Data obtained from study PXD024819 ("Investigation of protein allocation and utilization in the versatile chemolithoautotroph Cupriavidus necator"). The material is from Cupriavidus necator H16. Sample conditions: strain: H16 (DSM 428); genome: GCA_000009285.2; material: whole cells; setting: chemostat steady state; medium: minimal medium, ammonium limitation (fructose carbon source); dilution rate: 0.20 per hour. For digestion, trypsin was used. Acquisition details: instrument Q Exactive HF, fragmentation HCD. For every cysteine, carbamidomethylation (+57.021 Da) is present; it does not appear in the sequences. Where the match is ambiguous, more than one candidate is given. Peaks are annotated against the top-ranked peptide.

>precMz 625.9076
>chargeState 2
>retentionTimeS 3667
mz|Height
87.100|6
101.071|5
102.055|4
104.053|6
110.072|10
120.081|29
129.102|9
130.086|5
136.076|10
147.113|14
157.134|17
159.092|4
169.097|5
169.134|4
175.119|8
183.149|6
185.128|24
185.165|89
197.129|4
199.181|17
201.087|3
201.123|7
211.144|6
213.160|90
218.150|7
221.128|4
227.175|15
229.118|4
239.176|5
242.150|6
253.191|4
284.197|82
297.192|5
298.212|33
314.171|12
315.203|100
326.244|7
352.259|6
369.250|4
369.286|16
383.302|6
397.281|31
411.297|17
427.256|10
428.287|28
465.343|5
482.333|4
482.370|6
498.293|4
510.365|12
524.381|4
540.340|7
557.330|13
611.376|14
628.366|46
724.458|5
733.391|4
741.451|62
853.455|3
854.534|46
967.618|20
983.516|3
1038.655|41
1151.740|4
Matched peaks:
147.113	y1 +K
218.150	y2 +A
315.203	y3 +P
428.287	y4 +L
557.330	y5 +E
628.366	y6 +A
741.451	y7 +L
854.534	y8 +L
967.618	y9 +L
1038.655	y10 +A
1151.740	y11 +L
213.160	b2 +VL
284.197	b3 +A
397.281	b4 +L
510.365	b5 +L
129.102	y1-H2O
130.086	y1-NH3
201.123	y2-NH3
297.192	y3-H2O
185.165	a2
369.286	a4
482.370	a5
157.134	int(LA-CO)
169.097	int(PA)
183.149	int(LP-CO)
185.128	int(LA)
199.181	int(LL-CO)
201.087	int(AE)
211.144	int(LP)
227.175	int(LL)
298.212	int(LAL)
314.171	int(LAE)
411.297	int(LALL)
427.256	int(LLAE)
102.055	imm. E
Candidate peptides:
1. VLALLLAELPAK (confident, 99%)
Chemical formula: C60H107N13O15 | Calculated monoisotopic mass: 1249.8010 Da | Matched intensity: 83% | Backbone bonds with an ion: 11 of 11 | From protein: Ribosomal RNA small subunit methyltransferase I (rsmI, Q0K5T3) | Protein positions: 260-271